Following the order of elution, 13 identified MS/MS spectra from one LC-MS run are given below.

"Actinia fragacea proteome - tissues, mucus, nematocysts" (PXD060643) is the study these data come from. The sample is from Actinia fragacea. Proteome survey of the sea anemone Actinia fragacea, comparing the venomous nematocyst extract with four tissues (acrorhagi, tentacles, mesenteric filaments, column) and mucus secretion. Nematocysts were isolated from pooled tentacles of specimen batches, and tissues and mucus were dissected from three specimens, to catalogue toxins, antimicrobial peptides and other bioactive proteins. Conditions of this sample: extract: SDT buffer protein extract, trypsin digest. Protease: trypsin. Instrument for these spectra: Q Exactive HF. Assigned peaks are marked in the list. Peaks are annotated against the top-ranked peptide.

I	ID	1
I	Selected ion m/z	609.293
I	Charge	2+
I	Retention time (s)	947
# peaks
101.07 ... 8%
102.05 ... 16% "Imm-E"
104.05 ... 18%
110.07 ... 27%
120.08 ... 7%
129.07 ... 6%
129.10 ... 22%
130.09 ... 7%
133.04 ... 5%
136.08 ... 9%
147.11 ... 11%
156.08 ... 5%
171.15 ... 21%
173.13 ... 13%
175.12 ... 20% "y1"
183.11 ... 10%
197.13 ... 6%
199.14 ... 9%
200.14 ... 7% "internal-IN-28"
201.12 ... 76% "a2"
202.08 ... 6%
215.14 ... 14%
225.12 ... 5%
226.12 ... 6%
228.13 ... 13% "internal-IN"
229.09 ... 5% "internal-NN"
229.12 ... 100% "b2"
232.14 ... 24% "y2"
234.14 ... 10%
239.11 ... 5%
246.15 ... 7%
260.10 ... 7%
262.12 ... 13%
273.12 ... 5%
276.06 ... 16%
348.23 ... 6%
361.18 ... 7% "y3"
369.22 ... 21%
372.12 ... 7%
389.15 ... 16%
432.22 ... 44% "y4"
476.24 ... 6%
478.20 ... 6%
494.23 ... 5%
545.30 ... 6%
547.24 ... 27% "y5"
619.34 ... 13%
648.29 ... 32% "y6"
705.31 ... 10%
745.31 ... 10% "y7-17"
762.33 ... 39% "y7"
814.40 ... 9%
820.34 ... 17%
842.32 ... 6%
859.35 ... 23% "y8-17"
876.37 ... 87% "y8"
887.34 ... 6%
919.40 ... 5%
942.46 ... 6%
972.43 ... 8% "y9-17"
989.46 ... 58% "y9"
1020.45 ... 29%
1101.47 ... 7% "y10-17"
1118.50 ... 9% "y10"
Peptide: VEINNTDAEGR
Estimated confidence: 99%
Next best: n/a
Formula: C48H80N16O21 | Explained intensity: 58% | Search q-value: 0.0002 | Specificity: one end was not made by the enzyme

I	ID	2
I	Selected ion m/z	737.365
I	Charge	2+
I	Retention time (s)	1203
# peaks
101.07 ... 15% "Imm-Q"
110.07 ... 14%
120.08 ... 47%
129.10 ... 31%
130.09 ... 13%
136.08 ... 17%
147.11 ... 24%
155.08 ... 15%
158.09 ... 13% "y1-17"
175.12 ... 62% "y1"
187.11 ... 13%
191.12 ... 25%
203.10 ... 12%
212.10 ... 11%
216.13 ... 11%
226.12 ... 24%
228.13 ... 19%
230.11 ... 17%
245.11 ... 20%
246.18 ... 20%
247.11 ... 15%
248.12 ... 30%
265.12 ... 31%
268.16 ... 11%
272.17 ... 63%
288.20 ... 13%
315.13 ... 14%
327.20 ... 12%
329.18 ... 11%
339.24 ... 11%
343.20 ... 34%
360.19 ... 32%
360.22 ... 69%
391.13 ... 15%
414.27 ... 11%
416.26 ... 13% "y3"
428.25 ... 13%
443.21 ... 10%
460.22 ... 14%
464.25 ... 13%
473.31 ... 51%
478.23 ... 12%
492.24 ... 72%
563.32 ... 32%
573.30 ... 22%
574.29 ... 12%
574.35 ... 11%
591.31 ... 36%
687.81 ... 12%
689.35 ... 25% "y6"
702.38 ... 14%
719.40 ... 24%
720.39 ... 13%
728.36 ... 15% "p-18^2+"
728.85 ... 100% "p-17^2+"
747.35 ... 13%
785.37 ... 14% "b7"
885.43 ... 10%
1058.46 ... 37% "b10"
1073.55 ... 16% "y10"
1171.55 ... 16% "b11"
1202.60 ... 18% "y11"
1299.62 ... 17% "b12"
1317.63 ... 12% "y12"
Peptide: RDEALAESGELQR
Estimated confidence: 99%
Next best: n/a
Formula: C59H100N20O24 | Explained intensity: 25% | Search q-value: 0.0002 | Specificity: one end was not made by the enzyme

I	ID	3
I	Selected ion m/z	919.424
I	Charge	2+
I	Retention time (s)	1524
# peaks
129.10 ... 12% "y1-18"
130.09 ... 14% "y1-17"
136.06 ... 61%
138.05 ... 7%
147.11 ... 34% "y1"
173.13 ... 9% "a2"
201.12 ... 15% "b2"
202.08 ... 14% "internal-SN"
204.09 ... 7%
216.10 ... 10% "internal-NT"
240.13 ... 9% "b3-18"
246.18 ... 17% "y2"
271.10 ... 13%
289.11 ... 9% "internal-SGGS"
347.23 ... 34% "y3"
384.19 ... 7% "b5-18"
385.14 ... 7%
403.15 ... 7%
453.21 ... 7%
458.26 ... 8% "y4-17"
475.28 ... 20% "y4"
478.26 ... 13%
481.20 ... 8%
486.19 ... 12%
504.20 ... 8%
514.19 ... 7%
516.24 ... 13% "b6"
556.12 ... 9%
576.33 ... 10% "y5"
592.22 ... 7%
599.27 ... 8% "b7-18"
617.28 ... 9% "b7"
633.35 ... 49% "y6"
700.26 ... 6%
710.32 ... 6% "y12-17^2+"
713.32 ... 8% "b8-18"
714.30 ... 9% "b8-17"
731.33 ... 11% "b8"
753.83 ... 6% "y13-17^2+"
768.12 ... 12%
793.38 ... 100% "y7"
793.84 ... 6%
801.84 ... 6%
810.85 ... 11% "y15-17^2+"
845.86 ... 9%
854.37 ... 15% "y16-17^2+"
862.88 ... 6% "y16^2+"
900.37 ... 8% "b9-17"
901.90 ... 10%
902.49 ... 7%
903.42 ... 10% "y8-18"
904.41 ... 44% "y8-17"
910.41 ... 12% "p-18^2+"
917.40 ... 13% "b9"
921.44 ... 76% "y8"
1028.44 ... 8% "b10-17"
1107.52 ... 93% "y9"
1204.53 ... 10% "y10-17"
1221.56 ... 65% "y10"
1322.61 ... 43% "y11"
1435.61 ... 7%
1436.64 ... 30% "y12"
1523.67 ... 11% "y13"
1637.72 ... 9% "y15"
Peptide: ISGGSNTNWQC[+57.0215]GTQTVK
Estimated confidence: 99%
Next best: n/a
Formula: C75H120N24O28S | Explained intensity: 79% | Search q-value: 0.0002 | Specificity: one end was not made by the enzyme

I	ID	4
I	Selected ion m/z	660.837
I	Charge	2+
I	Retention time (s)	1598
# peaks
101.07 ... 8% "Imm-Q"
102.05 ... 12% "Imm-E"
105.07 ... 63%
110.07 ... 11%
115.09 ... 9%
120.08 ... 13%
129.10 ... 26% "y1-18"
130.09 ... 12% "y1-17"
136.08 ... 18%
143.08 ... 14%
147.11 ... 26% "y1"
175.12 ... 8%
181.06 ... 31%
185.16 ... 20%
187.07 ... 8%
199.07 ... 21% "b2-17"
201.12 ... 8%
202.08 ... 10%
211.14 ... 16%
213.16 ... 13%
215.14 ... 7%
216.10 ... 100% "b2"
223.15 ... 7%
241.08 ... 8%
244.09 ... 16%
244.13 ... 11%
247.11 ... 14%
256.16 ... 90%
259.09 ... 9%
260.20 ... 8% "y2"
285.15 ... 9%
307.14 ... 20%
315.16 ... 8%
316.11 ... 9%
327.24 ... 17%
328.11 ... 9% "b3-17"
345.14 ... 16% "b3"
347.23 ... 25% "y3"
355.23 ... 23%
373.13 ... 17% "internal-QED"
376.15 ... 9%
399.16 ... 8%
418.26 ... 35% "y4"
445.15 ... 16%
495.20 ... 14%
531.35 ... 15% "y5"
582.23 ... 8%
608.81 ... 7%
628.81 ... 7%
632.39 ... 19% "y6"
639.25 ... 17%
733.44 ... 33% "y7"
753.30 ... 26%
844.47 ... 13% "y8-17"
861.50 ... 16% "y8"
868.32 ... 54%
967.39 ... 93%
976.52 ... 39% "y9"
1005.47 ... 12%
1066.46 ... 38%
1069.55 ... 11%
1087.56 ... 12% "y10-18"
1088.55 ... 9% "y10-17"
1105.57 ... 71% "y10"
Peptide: SQEDQTTIASLK
Estimated confidence: 99%
Next best: n/a
Formula: C54H93N15O23 | Explained intensity: 40% | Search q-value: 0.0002 | Specificity: one end was not made by the enzyme

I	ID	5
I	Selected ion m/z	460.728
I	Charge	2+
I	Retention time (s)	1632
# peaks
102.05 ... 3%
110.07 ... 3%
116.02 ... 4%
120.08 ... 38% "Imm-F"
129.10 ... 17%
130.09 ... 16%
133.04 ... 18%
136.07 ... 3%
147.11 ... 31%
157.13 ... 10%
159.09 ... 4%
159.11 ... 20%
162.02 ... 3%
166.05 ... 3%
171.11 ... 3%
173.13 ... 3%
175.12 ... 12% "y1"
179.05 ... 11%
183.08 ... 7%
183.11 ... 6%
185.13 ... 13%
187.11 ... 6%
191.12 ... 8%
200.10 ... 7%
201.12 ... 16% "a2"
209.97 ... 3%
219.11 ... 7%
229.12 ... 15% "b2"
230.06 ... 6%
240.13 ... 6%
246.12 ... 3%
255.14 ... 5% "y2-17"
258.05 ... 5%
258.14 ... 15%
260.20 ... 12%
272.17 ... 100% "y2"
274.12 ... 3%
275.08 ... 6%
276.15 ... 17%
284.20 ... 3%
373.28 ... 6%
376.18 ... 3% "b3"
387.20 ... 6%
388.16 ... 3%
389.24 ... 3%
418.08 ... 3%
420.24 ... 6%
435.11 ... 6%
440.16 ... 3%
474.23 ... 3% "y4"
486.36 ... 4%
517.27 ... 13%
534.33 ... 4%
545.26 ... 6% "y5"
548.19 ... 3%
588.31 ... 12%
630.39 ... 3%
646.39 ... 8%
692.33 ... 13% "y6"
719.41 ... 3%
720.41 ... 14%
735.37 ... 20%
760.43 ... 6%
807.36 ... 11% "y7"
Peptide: IDFASDPR
Estimated confidence: 99%
Next best: n/a
Formula: C40H61N11O14 | Explained intensity: 35% | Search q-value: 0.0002 | Specificity: one end was not made by the enzyme

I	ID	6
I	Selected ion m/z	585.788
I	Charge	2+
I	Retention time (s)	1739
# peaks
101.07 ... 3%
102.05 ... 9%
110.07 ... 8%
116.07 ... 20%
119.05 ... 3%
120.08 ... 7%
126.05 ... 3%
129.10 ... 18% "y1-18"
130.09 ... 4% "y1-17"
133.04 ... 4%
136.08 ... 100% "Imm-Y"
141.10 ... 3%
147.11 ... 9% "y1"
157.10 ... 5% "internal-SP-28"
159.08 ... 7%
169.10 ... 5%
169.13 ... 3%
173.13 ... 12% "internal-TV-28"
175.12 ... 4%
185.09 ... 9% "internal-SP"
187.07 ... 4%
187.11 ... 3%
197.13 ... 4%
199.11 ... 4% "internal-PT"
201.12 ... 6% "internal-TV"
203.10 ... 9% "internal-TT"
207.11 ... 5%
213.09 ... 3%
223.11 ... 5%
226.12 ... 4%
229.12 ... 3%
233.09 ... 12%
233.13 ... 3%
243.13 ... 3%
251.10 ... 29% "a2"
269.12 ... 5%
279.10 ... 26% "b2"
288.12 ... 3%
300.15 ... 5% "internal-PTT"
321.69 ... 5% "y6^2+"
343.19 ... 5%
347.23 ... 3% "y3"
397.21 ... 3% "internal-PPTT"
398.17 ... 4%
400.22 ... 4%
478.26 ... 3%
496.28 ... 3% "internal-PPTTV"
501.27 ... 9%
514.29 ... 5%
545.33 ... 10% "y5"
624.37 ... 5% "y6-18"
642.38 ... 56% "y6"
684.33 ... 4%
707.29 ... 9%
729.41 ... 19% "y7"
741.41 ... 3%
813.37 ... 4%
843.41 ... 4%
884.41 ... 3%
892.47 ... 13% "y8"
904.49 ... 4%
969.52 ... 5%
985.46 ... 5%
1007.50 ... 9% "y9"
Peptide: YDYSPPTTVK
Estimated confidence: 99%
Next best: n/a
Formula: C54H79N11O18 | Explained intensity: 64% | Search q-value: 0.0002 | Specificity: one end was not made by the enzyme

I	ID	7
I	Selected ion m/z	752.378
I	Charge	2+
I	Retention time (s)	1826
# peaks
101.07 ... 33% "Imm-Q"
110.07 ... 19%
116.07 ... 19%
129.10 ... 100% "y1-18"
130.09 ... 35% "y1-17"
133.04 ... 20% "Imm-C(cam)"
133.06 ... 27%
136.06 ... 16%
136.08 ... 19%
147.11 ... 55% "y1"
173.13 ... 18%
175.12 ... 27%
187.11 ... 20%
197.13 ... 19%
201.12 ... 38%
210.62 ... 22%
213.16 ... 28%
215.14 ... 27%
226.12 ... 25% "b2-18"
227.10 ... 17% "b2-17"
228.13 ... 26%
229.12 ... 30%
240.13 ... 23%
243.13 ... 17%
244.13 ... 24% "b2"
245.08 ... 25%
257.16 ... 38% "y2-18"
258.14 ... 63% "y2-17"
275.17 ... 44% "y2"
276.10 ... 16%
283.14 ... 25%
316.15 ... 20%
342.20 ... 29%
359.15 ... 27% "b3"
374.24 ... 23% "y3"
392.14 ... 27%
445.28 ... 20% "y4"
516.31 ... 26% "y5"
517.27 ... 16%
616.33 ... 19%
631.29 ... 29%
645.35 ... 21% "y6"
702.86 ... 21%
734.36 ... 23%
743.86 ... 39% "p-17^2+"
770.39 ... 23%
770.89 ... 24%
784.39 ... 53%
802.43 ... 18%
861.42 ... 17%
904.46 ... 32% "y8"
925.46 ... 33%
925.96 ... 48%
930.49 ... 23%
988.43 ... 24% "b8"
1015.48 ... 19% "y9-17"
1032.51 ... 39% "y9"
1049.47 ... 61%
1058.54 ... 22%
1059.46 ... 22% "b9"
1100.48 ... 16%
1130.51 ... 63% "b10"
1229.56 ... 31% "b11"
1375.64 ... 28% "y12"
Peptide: KDDIQC[+57.0215]VEAAVQK
Estimated confidence: 99%
Next best: n/a
Formula: C62H106N18O23S | Explained intensity: 47% | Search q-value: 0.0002 | Specificity: one end was not made by the enzyme

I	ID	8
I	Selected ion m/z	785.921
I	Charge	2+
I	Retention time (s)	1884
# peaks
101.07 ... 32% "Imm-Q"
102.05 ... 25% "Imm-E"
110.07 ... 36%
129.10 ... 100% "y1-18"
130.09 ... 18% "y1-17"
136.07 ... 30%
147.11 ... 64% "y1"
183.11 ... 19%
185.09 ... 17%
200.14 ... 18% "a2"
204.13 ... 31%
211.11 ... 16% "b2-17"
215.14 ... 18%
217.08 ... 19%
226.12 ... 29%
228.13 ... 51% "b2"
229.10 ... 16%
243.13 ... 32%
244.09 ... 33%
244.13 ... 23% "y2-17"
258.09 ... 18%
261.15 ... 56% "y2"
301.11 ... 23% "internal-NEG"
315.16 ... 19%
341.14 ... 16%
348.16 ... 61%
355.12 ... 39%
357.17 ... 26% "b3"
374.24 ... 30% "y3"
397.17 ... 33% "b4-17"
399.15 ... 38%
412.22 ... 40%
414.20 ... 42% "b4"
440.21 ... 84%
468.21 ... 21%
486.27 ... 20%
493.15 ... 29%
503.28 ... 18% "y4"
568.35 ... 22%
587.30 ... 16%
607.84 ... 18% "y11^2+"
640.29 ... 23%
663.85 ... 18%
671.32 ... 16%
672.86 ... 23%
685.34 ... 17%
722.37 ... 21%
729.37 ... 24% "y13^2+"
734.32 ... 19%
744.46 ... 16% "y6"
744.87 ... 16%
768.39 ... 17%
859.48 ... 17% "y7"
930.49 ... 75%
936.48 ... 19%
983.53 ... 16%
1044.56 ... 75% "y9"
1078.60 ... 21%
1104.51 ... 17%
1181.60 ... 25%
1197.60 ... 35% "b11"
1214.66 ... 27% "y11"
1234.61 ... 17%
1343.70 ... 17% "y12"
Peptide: LNEGLGQDKLELNK
Estimated confidence: 90%
Next best: n/a
Formula: C67H115N19O24 | Explained intensity: 43% | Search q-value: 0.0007 | Specificity: one end was not made by the enzyme

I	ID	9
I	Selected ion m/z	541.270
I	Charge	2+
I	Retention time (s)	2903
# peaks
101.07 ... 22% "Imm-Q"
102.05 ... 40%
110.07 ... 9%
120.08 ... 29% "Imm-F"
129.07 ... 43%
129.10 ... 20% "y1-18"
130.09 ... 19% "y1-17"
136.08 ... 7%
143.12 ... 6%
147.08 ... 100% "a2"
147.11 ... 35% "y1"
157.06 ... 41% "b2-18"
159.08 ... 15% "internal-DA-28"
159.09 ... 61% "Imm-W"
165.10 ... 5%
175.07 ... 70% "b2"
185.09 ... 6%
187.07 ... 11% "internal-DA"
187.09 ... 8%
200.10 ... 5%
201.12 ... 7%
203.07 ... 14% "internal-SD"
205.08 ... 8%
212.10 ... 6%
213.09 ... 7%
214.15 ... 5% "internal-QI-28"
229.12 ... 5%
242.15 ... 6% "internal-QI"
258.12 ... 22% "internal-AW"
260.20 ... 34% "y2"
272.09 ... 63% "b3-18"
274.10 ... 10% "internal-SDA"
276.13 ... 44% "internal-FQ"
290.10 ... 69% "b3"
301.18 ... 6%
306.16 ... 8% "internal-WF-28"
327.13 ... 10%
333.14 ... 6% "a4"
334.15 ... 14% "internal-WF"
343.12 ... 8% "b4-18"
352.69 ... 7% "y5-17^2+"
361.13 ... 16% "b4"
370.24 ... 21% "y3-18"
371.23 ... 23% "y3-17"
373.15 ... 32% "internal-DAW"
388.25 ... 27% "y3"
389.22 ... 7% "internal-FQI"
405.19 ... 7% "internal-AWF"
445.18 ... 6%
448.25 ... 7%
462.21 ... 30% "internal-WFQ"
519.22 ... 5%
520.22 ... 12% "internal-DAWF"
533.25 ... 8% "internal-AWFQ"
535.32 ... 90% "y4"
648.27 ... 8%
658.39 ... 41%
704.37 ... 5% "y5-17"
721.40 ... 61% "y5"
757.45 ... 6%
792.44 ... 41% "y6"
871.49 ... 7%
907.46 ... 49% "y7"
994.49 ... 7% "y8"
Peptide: SSDAWFQIK
Estimated confidence: 99%
Next best: n/a
Formula: C50H72N12O15 | Explained intensity: 82% | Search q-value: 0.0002 | Specificity: one end was not made by the enzyme

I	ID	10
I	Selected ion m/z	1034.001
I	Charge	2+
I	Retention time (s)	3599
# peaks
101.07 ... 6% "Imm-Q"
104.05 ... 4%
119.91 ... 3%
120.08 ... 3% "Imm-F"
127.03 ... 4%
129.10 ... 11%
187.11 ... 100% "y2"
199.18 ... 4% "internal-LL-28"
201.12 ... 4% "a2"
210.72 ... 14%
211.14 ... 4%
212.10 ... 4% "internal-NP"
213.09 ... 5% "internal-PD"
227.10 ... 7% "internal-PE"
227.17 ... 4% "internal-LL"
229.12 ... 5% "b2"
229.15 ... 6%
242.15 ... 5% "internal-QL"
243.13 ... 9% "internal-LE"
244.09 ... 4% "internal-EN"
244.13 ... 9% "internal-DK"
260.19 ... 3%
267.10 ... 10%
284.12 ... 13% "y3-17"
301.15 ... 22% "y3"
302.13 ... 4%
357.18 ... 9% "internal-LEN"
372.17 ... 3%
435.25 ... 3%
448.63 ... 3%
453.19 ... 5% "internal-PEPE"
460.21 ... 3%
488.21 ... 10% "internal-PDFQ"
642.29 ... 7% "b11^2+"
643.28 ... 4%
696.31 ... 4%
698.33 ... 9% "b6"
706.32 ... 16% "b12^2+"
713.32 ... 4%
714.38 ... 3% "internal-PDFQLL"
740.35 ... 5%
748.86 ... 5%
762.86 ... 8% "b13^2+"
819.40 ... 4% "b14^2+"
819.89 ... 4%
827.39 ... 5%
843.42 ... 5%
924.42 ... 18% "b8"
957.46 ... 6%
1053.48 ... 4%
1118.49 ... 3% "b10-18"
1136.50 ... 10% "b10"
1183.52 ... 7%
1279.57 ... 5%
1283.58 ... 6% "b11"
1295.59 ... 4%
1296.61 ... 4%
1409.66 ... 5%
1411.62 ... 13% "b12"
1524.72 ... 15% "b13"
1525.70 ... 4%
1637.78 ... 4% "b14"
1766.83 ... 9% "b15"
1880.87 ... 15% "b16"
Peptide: VEDKPEPEPDFQLLENPA
Estimated confidence: 99%
Next best: n/a
Formula: C92H139N21O33 | Explained intensity: 71% | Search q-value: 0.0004 | Specificity: one end was not made by the enzyme

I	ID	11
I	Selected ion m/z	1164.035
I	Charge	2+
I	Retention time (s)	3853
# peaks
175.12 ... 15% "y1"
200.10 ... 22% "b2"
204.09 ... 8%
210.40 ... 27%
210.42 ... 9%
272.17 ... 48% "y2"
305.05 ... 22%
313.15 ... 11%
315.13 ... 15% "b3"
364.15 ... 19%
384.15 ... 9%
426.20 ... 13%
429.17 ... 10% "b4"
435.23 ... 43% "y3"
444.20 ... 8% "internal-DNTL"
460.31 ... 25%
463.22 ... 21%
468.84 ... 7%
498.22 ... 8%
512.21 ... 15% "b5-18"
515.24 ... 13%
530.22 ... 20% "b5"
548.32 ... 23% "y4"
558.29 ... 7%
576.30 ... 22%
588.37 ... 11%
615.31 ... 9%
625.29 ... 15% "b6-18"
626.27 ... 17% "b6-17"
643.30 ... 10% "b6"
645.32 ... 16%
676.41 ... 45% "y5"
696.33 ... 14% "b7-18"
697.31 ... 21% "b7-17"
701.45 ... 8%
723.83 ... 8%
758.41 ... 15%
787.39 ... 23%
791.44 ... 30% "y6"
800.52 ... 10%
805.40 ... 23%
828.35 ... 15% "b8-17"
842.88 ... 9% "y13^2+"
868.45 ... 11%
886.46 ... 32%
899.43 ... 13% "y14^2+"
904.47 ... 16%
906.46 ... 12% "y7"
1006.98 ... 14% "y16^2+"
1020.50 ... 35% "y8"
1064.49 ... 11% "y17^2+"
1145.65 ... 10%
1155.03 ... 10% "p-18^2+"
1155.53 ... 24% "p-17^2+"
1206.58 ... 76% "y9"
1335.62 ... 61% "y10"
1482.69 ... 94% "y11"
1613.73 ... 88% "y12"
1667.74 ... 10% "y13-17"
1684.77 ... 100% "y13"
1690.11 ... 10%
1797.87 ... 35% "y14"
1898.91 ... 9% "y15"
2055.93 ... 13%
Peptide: AQDNTLAMFEWNDDKLYPR
Estimated confidence: 90%
Next best: n/a
Formula: C103H151N27O33S | Explained intensity: 69% | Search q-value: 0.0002 | Specificity: one end was not made by the enzyme

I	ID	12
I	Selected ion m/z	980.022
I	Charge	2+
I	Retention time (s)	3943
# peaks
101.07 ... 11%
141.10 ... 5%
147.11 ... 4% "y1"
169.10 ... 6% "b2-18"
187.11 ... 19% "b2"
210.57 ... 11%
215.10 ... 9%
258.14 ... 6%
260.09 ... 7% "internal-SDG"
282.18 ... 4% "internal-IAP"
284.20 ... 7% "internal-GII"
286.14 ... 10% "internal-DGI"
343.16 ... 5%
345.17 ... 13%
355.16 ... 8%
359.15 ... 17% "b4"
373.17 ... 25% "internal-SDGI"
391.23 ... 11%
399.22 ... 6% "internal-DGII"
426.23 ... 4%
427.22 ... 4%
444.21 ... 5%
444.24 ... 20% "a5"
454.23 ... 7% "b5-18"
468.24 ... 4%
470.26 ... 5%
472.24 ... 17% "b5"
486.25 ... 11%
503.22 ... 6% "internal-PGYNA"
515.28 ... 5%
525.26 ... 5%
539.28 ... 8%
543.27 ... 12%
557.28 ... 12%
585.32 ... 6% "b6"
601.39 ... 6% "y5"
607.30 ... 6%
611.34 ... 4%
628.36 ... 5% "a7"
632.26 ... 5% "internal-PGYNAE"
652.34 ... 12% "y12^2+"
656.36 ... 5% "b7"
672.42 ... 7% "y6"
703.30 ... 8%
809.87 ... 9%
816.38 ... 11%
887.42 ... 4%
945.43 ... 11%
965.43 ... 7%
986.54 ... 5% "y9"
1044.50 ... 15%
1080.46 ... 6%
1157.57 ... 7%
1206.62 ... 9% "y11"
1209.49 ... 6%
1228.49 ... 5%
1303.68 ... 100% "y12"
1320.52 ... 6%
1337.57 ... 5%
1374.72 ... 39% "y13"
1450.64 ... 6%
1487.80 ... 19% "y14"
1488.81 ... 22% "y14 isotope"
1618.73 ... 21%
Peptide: VSDGIIAPGYNAEALEVLK
Estimated confidence: 99%
Next best: n/a
Formula: C88H143N21O29 | Explained intensity: 58% | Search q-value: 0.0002 | Specificity: one end was not made by the enzyme

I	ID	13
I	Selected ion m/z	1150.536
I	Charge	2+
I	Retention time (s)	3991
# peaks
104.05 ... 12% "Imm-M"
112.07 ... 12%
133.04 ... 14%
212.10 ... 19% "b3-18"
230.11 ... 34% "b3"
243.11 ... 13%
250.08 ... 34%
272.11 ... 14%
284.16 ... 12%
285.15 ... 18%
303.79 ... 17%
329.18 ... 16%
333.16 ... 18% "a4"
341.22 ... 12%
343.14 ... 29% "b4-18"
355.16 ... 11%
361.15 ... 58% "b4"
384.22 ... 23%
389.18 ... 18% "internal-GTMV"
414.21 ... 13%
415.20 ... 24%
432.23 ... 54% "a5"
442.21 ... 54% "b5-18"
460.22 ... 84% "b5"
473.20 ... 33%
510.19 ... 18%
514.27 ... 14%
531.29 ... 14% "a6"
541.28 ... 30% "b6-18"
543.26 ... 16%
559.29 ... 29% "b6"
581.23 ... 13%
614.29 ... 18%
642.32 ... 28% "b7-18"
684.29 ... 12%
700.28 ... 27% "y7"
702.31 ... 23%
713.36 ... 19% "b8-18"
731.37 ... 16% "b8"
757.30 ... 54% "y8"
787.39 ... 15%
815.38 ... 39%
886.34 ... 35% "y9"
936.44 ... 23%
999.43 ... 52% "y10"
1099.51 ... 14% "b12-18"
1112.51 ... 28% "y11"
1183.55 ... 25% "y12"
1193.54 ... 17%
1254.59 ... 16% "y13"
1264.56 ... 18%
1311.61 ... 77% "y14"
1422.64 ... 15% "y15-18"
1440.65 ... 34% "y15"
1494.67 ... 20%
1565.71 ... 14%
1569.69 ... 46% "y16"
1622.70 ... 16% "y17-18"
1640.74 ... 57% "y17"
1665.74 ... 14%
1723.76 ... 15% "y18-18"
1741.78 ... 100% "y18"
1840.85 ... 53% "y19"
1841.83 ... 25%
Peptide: AGTMVVTAEEGAALLEGHDAEAGT
Estimated confidence: 99%
Next best: n/a
Formula: C95H154N26O38S | Explained intensity: 68% | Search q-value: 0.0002 | Specificity: one end was not made by the enzyme